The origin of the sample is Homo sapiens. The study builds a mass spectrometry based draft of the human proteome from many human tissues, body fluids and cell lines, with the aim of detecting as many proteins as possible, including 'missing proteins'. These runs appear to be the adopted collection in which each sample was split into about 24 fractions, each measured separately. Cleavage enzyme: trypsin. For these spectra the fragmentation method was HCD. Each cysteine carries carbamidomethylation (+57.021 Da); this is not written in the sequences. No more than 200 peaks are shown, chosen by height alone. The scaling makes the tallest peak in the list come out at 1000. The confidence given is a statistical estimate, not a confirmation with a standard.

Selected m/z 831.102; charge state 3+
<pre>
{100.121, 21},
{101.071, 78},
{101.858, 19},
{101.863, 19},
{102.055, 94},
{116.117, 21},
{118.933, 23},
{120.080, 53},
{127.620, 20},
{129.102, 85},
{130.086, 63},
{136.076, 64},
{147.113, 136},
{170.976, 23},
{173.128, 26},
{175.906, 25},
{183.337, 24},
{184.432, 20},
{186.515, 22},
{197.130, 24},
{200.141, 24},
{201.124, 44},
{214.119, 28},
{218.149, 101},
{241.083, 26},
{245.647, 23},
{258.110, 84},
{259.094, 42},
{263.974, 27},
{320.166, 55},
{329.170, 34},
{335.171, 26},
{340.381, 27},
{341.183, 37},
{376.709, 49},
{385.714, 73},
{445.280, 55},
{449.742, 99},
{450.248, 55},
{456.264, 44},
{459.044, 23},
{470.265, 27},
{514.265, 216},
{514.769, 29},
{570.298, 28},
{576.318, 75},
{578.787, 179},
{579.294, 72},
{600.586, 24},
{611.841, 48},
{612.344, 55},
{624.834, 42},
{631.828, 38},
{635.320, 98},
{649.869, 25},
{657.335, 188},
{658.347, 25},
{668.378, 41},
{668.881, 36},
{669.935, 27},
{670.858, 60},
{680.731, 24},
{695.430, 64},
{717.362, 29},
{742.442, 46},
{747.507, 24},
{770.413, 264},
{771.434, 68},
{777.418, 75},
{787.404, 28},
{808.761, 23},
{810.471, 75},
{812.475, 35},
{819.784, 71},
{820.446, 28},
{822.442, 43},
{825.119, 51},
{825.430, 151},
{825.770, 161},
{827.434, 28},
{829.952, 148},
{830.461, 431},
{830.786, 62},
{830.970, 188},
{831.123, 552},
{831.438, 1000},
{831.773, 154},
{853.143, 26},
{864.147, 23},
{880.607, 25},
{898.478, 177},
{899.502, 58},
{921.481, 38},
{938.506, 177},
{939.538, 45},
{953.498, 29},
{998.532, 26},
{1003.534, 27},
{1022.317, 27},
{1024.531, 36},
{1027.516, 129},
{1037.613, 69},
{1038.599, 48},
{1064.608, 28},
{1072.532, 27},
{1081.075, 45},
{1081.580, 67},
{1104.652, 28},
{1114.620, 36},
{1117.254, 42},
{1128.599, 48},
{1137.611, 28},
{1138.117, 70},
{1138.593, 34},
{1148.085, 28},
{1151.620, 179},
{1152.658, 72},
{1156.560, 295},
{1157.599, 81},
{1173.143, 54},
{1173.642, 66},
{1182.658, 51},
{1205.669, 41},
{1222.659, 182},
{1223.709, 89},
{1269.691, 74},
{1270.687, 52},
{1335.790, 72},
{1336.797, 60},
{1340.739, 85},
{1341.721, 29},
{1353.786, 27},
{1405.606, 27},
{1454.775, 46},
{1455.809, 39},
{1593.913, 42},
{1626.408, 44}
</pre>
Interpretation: REAVNSLQEELANVQDHLNLAK, very strong
Intensity explained: 43%
Bond coverage: 14 of 21
Source protein: Centriolin (CNTRL, Q7Z7A1)
Stretches of unproven order: R1-V4, N13-V14, Q15-D16, H17-L18, N19-L20
Peaks accounted for: immonium Q at 101.071; immonium E at 102.055; y1-H2O at 129.102; y1-NH3 at 130.086; y1 at 147.113; y2-H2O at 200.141; y2-NH3 at 201.124; internal VN at 214.119; y2 at 218.149; internal EE-H2O at 241.083; internal QE at 258.110; internal EE at 259.094; b6-H2O^2 at 320.166; b6^2 at 329.170; b7-H2O^2 at 376.709; b7^2 at 385.714; y4 at 445.280; b8^2 at 449.742; b8^2 iso1 at 450.248; b4 at 456.264; b9^2 at 514.265; b9^2 iso1 at 514.769; b5 at 570.298; y10^2 at 576.318; b10^2 at 578.787; b10^2 iso1 at 579.294; y11^2 at 611.841; y11^2 iso1 at 612.344; b11^2 at 635.320; b6 at 657.335; y12^2 at 668.378; y12^2 iso1 at 668.881; b12^2 at 670.858; y6 at 695.430; b7 at 770.413; b14^2 at 777.418; precursor-NH3^3 at 825.430; precursor-NH3^3 iso1 at 825.770; b8 at 898.478; y8-NH3 at 921.481; y8 at 938.506; b9 at 1027.516; b19-NH3^2 at 1072.532; y10 at 1151.620; b10 at 1156.560; y11 at 1222.659